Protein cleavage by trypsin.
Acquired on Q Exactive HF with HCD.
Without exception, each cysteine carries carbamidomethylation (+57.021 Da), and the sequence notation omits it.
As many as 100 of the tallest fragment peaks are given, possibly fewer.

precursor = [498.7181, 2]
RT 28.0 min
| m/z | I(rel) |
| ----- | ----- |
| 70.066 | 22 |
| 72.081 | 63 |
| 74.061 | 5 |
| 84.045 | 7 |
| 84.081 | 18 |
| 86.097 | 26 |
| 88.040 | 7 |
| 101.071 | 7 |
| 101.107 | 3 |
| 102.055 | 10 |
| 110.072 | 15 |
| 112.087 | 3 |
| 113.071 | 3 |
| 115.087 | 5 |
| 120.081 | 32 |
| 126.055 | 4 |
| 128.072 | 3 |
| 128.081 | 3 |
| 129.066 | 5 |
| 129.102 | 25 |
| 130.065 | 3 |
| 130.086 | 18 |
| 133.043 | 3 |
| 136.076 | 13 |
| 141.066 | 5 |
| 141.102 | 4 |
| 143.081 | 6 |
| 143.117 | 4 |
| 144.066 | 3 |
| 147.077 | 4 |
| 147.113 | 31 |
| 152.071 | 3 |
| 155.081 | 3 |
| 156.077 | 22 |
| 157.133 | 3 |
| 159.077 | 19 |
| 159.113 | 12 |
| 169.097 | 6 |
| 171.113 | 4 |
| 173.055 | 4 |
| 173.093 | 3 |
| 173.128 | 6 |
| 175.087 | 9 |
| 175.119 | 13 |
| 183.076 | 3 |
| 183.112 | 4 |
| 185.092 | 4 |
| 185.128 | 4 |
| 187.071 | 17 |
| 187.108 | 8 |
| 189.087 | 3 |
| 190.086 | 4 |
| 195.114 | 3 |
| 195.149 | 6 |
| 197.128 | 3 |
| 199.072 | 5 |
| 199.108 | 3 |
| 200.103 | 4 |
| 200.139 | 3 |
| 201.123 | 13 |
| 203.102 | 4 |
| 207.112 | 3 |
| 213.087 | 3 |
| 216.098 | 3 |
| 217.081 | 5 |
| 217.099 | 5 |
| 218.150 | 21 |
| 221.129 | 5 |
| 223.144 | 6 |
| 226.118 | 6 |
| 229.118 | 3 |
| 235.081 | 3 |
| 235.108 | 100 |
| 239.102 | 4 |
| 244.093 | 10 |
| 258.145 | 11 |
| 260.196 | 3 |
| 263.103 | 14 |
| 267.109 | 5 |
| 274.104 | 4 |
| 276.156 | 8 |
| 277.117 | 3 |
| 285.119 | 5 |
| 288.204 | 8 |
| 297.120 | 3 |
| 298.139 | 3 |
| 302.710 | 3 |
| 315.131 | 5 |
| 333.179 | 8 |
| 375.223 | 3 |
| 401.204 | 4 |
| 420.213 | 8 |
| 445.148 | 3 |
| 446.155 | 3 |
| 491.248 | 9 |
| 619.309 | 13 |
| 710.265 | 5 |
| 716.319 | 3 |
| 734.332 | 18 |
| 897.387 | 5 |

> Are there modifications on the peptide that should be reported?
Negative.

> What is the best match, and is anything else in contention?
DFDGAASDAK (0.99)

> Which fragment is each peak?
84.081 = K-NH3 immonium | 88.040 = a1 | 101.107 = K immonium | 120.081 = F immonium | 129.102 = y1-H2O | 130.086 = y1-NH3 | 147.113 = y1 | 200.103 = int(GAA) | 200.139 = y2-H2O | 201.123 = y2-NH3 | 218.150 = y2 | 235.108 = a2 | 244.093 = int(DGA) | 263.103 = b2 | 274.104 = int(ASD) | 315.131 = int(DGAA) | 333.179 = y3 | 420.213 = y4 | 491.248 = y5 | 619.309 = y7 | 716.319 = y8-H2O | 734.332 = y8

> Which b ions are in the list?
b2.

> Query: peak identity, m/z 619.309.
m/z 619.309 is assigned as y7, that is, the last 7 residues (GAASDAK), charge 1+.

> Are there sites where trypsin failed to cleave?
No missed cleavages.